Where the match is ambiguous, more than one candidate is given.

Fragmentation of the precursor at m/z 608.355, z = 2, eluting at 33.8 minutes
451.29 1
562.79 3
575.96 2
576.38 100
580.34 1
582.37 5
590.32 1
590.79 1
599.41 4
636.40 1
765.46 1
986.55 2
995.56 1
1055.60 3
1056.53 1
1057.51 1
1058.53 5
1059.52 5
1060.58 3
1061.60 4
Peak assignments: precursor-H2O²⁺ at 599.41, y1 at 451.29
Suggested sequence: (+304.21)-GAM(+15.99)GGAK(+304.21) - 90%
Elemental formula: C39[13C]14H92N10[15N]4O15S
Explained intensity: 3%
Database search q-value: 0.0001
Precursor neutral mass: 1214.695 Da
Residues whose order the peaks leave open: G1-A6

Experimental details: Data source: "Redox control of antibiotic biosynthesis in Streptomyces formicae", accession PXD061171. The sample comes from Streptomyces formicae. Sample conditions: material: whole-cell biomass; medium: SFM agar; time: 5 days growth. Enzyme: trypsin. Recorded with CID fragmentation (instrument: Orbitrap Eclipse). Fragments were measured at unit resolution, so match them within 0.5 m/z.